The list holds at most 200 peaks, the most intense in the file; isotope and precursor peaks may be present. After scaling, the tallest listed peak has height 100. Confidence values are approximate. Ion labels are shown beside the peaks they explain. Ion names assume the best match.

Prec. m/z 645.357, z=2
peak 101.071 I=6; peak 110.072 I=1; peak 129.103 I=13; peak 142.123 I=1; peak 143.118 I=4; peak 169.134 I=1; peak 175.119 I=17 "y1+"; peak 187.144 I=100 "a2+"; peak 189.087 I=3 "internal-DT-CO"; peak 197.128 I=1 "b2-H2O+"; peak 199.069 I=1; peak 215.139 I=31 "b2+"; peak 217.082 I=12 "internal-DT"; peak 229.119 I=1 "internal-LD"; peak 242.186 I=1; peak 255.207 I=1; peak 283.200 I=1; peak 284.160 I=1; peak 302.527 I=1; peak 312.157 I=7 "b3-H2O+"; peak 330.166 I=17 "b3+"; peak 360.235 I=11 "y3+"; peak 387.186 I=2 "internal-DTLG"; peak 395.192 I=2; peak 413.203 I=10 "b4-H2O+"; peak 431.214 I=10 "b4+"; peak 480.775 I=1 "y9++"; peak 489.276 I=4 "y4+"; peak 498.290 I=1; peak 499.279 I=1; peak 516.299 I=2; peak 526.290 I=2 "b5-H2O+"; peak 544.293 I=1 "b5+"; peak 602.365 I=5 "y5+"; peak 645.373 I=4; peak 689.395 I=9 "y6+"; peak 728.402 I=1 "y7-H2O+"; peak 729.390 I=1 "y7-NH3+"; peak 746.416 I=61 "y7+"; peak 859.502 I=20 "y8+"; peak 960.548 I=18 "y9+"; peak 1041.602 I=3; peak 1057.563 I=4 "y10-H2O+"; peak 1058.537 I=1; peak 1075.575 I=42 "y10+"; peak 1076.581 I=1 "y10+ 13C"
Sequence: TLDTLGSLEGKR (99%)
PTMs: none | Formula: C54H96N16O20 | Calculated mass: 1288.6987 Da | Share of listed intensity explained: 89% | Bonds covered: 9 of 11 | Observed mass: 1288.699 Da | Residues the ladder does not order: T1-L2, G10-K11

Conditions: Sample: Microbacterium sp. The sample: strain: HG3. Proteolysis: trypsin. What were the spectra measured on? Q Exactive HF.